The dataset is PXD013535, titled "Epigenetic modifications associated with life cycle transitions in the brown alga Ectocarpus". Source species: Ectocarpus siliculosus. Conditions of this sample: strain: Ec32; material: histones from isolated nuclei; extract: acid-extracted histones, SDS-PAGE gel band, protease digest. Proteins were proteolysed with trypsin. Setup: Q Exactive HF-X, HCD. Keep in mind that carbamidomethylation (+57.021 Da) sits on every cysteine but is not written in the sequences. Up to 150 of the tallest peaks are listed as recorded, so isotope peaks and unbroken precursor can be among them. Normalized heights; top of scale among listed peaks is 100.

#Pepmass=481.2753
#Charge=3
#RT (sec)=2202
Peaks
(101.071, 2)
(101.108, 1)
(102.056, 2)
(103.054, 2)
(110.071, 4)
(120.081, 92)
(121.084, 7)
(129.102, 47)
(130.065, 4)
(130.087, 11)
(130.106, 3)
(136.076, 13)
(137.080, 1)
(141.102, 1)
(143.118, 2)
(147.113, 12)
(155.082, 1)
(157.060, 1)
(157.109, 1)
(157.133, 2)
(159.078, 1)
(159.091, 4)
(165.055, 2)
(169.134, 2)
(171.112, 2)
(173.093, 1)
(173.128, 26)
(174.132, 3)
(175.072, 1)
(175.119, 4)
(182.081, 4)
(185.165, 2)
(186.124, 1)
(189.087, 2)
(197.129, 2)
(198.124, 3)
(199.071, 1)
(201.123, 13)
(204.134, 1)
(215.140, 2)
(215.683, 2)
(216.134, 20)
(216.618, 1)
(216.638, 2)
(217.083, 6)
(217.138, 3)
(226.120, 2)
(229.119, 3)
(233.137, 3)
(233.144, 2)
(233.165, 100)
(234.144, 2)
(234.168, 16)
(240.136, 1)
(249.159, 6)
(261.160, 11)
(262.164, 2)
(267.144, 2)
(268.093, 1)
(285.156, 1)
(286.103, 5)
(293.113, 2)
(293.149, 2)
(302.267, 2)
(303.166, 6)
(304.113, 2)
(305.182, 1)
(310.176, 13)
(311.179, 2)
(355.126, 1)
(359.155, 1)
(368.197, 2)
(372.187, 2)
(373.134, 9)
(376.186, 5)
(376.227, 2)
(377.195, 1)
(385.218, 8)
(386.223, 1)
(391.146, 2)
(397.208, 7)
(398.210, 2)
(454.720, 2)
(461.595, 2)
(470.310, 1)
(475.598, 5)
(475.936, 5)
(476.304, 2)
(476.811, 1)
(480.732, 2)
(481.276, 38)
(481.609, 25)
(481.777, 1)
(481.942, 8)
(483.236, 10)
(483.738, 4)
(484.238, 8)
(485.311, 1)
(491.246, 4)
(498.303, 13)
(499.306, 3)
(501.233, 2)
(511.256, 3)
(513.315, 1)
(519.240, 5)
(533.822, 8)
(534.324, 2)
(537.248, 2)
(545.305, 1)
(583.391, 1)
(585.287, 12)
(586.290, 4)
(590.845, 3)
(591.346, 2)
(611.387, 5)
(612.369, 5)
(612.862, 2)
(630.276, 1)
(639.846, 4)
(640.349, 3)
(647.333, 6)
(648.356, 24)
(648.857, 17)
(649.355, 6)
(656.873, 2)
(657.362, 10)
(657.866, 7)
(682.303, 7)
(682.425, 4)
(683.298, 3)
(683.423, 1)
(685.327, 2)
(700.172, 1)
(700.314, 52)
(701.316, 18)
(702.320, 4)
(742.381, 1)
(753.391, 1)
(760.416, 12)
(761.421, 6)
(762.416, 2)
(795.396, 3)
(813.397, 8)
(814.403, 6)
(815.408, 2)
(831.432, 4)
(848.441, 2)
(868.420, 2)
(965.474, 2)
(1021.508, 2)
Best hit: RVELLAIRDNDK
Chance of being right: 99%
Calculated mass: 1440.8049 Da | Precursor mass error: -0.6 ppm | Backbone bonds with an ion: 8 of 11 | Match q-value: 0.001 | Protein's organism: Ectocarpus siliculosus | Measured neutral mass: 1440.804 Da | Order taken from the database: R1-E3, I7-R8
Assignments: 101.108 (K immonium); 102.056 (E immonium); 120.081 (b2-NH3^2); 129.102 (y1-H2O); 130.087 (y1-NH3); 130.106 (y1-H2O 13C); 147.113 (y1); 359.155 (y3-NH3); 372.187 (y6-NH3^2); 376.186 (y3); 385.218 (b3); 386.223 (b3 13C); 470.310 (a4); 475.598 (precursor-NH3^3); 475.936 (precursor-NH3^3 13C); 476.304 (b8^2); 481.276 (precursor^3); 481.609 (precursor^3 13C); 481.942 (precursor^3 13C2); 498.303 (b4); 499.306 (b4 13C); 533.822 (b9^2); 534.324 (b9^2 13C); 583.391 (a5); 590.845 (b10^2); 591.346 (b10^2 13C); 611.387 (b5); 639.846 (b11-NH3^2); 640.349 (b11-NH3^2 13C); 648.356 (b11^2); 648.857 (b11^2 13C); 649.355 (b11^2 13C2); 682.425 (b6); 683.423 (b6 13C); 742.381 (y6-H2O); 831.432 (y7)